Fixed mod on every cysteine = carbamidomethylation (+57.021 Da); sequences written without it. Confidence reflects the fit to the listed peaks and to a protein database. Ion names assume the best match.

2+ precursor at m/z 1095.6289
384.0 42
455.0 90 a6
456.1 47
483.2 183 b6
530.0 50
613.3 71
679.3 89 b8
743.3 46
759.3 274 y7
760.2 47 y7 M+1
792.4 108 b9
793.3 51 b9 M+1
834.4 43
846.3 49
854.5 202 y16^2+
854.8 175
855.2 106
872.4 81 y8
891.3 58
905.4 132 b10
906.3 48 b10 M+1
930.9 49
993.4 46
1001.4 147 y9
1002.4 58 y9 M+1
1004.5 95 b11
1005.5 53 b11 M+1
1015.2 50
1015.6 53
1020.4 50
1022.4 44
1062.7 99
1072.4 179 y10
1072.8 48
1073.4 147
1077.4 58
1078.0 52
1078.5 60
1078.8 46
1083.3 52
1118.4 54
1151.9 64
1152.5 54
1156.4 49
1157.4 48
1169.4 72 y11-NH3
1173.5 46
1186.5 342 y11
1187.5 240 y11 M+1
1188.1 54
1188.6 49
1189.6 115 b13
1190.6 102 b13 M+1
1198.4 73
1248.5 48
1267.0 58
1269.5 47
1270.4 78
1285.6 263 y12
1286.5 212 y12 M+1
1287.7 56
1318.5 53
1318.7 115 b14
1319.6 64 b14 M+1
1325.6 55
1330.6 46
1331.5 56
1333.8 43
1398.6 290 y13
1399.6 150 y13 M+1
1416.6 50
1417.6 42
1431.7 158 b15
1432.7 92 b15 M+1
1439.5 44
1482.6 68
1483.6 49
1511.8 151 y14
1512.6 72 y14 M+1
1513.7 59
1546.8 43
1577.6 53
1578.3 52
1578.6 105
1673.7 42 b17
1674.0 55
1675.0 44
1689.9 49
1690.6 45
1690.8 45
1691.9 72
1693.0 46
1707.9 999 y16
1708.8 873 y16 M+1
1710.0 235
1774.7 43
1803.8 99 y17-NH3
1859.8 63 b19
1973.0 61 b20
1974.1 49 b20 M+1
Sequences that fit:
1. AVAAGIPVILVNAEINQEGLAK (low, 50%)
2. AVAAGIPVLLVNAEINQEGLAK (low, 50%)

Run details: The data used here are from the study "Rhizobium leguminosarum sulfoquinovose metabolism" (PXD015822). This sample is of Rhizobium cf. leguminosarum origin. The sample: material: whole cell lysate; treatment: sulfoquinovose. Proteolytic enzyme: trypsin. Spectra were recorded on LTQ Orbitrap Elite using CID fragmentation. Expect fragment mass errors of up to 0.5 m/z.